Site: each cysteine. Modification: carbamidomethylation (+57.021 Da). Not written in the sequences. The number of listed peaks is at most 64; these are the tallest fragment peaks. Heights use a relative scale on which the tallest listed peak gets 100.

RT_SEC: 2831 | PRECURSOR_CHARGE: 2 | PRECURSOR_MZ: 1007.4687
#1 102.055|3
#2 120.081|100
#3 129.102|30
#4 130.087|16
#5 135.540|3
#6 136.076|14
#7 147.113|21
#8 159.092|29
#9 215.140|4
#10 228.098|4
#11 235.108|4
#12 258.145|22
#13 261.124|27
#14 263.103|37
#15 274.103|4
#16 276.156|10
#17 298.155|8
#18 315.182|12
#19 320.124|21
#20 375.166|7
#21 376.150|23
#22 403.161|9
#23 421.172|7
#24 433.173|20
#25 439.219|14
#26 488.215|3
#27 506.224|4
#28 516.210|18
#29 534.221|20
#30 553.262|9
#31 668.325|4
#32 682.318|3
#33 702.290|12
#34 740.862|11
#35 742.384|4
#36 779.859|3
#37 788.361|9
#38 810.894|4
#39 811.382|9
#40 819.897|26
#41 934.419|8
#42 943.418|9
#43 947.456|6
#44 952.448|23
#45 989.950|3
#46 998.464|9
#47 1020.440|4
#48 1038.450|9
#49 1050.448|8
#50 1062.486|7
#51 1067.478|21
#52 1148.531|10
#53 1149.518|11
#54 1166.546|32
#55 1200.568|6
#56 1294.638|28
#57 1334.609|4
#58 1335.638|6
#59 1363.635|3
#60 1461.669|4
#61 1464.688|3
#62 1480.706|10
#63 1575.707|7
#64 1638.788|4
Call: [Acetyl]-AFDGTWKVDRNENYEK
Certainty: 99%
Modifications: acetylation on the N-terminus | Theoretical neutral mass: 2012.9228 Da | Intensity explained: 89% | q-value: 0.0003 | Precursor neutral mass: 2012.923 Da | Residues whose order the peaks leave open: A1-F2, R10-E12
Fragment assignments:
- 120.081: immonium F
- 263.103: FD internal
- 1166.546: y9
- 129.102: y1-H2O
- 159.092: immonium W
- 1294.638: y10
- 261.124: b2
- 819.897: y13^2+
- 376.150: b3
- 952.448: y7
- 258.145: y2-H2O
- 147.113: y1
- 1067.478: y8
- 320.124: FDG internal
- 534.221: b5
- 433.173: b4
- 516.210: b5-H2O
- 130.087: y1-NH3
- 136.076: immonium Y
- 439.219: y3
- 702.290: b6-H2O
- 315.182: WK internal
- 740.862: y11^2+
- 1149.518: y9-NH3
- 1148.531: y9-H2O
- 1480.706: y11
- 276.156: y2
- 553.262: y4
- 788.361: b13^2+
- 998.464: prec-H2O^2+
- 811.382: y13-NH3^2+
- 934.419: b15^2+
- 1050.448: y8-NH3
- 421.172: FDGT internal
- 1062.486: b9
- 1575.707: b13
- 947.456: b8
- 1200.568: b10-H2O
- 274.103: DGT internal
- 235.108: FD-CO internal
- 506.224: a5
- 810.894: y13-H2O^2+
- 1638.788: y13
- 1461.669: b12
- 779.859: b13-NH3^2+
- 102.055: immonium E

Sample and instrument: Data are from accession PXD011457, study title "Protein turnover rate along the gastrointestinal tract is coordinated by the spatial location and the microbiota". The sample under study is from Mus musculus. Experimental condition: fraction: SAX fraction pH 3. Proteins were digested with trypsin. Peptides were fragmented with HCD.